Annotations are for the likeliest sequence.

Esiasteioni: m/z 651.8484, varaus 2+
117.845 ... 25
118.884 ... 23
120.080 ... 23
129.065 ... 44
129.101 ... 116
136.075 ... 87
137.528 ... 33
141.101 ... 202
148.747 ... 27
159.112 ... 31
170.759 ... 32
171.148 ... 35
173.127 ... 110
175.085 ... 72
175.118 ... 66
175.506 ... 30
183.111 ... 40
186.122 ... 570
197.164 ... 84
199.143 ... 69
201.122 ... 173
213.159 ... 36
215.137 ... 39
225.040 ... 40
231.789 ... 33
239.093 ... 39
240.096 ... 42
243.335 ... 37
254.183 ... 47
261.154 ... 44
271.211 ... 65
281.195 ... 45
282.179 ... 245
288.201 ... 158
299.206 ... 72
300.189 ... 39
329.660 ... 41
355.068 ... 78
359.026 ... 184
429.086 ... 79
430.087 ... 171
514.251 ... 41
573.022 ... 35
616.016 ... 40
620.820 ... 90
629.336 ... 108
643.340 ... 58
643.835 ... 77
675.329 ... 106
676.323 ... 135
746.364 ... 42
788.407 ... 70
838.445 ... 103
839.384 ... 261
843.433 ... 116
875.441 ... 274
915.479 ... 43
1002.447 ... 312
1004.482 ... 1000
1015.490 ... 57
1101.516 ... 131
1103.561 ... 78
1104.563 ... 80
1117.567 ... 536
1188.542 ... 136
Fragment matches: 1004.482 is y8; 186.122 is b1; 1117.567 is y9; 875.441 is y7; 282.179 is b2-17; 201.122 is internal-SL; 288.201 is y2; 173.127 is internal-SL-28; 675.329 is y5; 299.206 is b2; 788.407 is y6; 175.118 is y1; 271.211 is a2; 1015.490 is b8; 281.195 is b2-18; 183.111 is internal-SL-18
Top hit: [Carbamidomethyl]-KIESLEEEIR
How sure: tentative
Other possibilities: K[Carbamidomethyl]IESLEEEIR (tentative)
Species: Homo sapiens; Measured neutral mass: 1301.682 Da

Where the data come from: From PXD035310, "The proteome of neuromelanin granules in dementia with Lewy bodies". Source species: Homo sapiens. Digestion: trypsin. Instrument = Orbitrap Fusion Lumos; fragmentation = HCD.